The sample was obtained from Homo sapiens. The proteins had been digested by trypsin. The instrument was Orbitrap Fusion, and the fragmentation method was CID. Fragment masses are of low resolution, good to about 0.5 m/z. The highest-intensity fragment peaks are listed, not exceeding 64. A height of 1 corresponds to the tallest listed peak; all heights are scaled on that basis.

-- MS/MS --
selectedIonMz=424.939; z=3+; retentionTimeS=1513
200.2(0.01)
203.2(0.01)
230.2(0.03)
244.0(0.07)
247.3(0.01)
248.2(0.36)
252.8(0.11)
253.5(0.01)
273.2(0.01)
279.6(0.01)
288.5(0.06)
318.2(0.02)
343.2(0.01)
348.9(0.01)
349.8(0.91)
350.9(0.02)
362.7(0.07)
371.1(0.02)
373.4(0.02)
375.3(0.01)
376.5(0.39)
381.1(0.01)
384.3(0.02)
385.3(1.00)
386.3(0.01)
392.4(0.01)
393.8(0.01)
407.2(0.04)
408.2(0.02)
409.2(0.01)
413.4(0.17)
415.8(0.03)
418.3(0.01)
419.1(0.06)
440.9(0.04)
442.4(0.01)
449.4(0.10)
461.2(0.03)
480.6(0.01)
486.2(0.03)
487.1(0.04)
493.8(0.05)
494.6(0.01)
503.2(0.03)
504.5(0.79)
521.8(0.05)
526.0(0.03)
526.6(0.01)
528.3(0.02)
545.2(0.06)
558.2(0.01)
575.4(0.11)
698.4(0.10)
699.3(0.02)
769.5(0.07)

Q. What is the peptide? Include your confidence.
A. [+229.1629]-AINK[+42.0106]AQK[+229.1629] (prob. 0.90)

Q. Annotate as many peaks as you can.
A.
y(2)(2+) 252.8
y(3)(2+) 288.5
b(4)(2+) 349.8
y(4)(2+) 373.4
y(1) or b(5)-H2O(2+) 376.5
b(5)(2+) 385.3
parent-H2O(3+) 419.1
b(6)(2+) 449.4
y(2) 504.5
b(3) 528.3
y(3) 575.4
b(4) 698.4
b(4) M+1 699.3
b(5) 769.5